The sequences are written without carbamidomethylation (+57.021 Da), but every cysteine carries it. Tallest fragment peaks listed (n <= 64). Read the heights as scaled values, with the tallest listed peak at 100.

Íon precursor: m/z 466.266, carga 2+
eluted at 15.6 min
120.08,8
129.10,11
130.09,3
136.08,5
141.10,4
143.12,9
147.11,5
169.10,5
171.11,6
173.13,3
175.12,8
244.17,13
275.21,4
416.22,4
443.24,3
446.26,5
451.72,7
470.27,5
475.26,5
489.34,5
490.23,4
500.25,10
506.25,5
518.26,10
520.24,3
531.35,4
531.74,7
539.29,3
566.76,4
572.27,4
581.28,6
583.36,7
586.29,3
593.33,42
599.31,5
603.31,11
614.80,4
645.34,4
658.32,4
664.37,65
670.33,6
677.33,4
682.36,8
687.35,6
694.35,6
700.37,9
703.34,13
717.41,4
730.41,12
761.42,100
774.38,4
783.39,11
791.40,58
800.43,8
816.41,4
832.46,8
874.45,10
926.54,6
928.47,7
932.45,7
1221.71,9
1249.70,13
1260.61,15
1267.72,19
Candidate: VAPAFTTPK
Estimated probability: 0.99
Modified residues: none; Formula: C44H70N10O12; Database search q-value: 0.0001; Protein's organism: Chlamydomonas reinhardtii; Neutral mass: 930.517 Da; Order not fixed by the main ion series: none
Assignments:
y7	761.42
y6	664.37
y5	593.33
y2	244.17
y1-18	129.10
int. PAFTT	518.26
a2	143.12
y8	832.46
imm F	120.08
b2	171.11
y4	446.26
y1	147.11
y1-17	130.09

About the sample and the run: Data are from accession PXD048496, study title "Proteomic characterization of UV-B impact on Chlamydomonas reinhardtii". Sample source (organism): Chlamydomonas reinhardtii. Experimental condition: material: cells, membrane-enriched pellet; treatment: UV-B; time: 16 h; medium: High Salt Medium. Protease for the digest: trypsin. Spectra from Q Exactive HF.